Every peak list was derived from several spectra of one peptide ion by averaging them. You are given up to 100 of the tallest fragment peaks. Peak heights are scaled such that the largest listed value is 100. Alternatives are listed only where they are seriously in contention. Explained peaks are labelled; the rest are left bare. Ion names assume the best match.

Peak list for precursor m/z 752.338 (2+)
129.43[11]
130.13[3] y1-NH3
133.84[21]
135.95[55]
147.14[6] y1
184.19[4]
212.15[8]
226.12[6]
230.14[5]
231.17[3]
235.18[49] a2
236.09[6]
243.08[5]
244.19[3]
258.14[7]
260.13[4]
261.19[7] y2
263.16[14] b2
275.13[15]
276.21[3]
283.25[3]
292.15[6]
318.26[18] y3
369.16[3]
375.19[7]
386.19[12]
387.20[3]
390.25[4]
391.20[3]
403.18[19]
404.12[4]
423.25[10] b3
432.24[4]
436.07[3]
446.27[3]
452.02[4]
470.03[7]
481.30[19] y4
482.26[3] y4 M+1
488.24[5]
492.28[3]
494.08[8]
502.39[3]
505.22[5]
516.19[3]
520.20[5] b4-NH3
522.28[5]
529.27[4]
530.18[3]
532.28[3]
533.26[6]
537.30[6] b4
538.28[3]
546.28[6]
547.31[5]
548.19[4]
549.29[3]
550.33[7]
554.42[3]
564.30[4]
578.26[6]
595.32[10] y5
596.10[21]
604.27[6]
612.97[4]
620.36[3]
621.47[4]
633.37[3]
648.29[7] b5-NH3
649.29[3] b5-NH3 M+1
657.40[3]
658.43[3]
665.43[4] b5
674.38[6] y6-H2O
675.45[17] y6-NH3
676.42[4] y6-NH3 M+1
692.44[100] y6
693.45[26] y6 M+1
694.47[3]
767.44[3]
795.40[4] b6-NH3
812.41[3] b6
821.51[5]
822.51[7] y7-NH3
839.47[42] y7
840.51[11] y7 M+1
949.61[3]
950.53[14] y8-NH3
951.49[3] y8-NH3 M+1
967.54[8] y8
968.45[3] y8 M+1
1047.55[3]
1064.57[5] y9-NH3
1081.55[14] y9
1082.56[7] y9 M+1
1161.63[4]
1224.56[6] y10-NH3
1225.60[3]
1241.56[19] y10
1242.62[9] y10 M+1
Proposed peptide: YVC(cam)NQFPNYGNK
Certainty: very high
Close rivals: none in contention
Modifications: carbamidomethylation on C3; Chemical formula: C67H94N18O20S; Calculated mass: 1502.6612 Da

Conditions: The biological material was derived from Zea mays. Fragmentation technique: HCD. Fragment tolerance: 0.5 m/z.